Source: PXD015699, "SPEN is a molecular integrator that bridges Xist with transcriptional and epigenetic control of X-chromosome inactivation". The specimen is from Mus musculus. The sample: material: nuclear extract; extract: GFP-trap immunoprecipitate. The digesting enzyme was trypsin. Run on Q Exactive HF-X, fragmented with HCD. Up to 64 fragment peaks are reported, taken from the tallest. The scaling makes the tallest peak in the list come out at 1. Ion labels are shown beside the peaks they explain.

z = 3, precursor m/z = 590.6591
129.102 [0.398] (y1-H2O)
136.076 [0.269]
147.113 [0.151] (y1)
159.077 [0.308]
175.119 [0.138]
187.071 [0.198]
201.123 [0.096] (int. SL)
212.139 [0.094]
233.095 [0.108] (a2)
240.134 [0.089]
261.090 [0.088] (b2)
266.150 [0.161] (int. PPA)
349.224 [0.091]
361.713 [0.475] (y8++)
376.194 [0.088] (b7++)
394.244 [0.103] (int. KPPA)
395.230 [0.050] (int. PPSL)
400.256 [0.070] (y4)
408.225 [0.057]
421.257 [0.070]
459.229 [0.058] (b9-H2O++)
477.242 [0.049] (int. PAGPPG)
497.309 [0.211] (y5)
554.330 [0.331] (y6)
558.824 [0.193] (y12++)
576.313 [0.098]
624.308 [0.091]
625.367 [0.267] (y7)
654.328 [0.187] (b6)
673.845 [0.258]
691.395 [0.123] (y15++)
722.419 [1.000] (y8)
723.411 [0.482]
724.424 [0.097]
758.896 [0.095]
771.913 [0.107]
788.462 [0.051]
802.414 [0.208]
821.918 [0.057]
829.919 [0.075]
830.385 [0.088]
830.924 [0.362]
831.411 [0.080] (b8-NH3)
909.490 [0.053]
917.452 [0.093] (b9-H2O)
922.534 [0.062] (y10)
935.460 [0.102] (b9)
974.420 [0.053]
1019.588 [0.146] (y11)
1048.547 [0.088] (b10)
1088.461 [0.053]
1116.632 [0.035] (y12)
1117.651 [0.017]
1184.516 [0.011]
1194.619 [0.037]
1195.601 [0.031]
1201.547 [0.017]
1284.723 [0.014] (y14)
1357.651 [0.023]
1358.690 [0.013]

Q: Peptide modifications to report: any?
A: Nope.

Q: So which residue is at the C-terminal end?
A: That is lysine (K).

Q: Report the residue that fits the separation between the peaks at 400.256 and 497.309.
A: The two peaks differ by 97.053; this matches proline (P), residue mass 97.053.

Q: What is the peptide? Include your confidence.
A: MEKPPAPPSLPAGPPGVK - very high

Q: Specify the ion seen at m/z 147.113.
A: For m/z 147.113, the assignment is y1: the last residue (K), charge 1+.